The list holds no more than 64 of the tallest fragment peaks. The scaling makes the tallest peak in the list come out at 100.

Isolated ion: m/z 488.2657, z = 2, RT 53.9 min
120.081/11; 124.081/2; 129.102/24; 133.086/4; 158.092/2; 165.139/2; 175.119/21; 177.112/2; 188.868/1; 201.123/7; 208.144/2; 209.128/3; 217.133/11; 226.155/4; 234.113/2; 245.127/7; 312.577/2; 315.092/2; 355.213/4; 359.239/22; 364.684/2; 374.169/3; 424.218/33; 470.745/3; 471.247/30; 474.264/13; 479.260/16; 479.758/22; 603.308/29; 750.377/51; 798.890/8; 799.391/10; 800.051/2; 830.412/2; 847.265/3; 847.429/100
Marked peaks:
ion	m/z
y1	175.119
y3	359.239
y4	474.264
y5	603.308
y6	750.377
y7	847.429
y7 2+	424.218
b2	226.155
y1-NH3	158.092
b2-H2O	208.144
b2-NH3	209.128
b3-H2O	355.213
p-H2O 2+	479.260
int PF-CO	217.133
int PF	245.127
int PFE	374.169
imm(F)	120.081
Assignment: KPFEDALR
Estimated confidence: 0.99
Modified residues: none; Molecular formula: C44H70N12O13; Calculated monoisotopic mass: 974.5185 Da; Mass error: -1.7 ppm; Share of listed intensity explained: 72%; Protein match: SHC-transforming protein 1 (SHC1, P29353); Position in protein: 462-469; Order taken from the database: A6-L7

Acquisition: The sample was sourced from Homo sapiens. Which fragmentation method? HCD.